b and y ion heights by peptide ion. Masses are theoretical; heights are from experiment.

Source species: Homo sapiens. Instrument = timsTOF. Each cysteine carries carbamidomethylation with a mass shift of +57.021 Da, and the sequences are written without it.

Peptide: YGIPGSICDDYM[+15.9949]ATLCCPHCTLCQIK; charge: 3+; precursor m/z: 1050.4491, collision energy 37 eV
334.176, 20 "b3"
431.229, 48 "b4"
548.286, 50 "y4"
575.282, 57 "b6"
578.784, 39 "y9^2"
688.366, 47 "b7"
795.356, 92 "y12^2"
954.917, 48 "y15^2"
1036.448, 100 "y16^2"
1078.451, 66 "b10"
1093.962, 55 "y17^2"
1151.475, 90 "y18^2"
1156.560, 32 "y9"
1231.490, 52 "y19^2"
1288.032, 50 "y20^2"
1301.531, 61 "b22^2"
1331.548, 47 "y21^2"
1360.059, 45 "y22^2"
1408.586, 73 "y23^2"
1465.128, 26 "y24^2"

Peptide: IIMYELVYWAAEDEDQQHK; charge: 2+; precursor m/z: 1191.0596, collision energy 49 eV
358.216, 52 "b3"
521.279, 51 "b4"
540.289, 44 "y4"
650.322, 54 "b5"
763.406, 24 "b6"
862.474, 42 "b7"
1025.538, 23 "b8"
1028.428, 34 "y8"
1099.465, 65 "y9"
1170.502, 45 "y10"
1211.617, 100 "b9"
1356.582, 35 "y11"
1519.645, 46 "y12"
1618.713, 28 "y13"

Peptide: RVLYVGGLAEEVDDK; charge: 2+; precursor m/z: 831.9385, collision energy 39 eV
262.140, 59 "y2"
377.167, 83 "y3"
476.235, 64 "y4"
532.324, 72 "b4"
605.278, 88 "y5"
631.393, 97 "b5"
688.414, 29 "b6"
734.320, 100 "y6"
805.357, 75 "y7"
929.557, 47 "b9"
1032.484, 34 "y10"
1058.599, 25 "b10"
1131.553, 53 "y11"
1187.642, 57 "b11"
1286.710, 38 "b12"
1294.616, 18 "y12"
1401.737, 33 "b13"
1516.764, 81 "b14"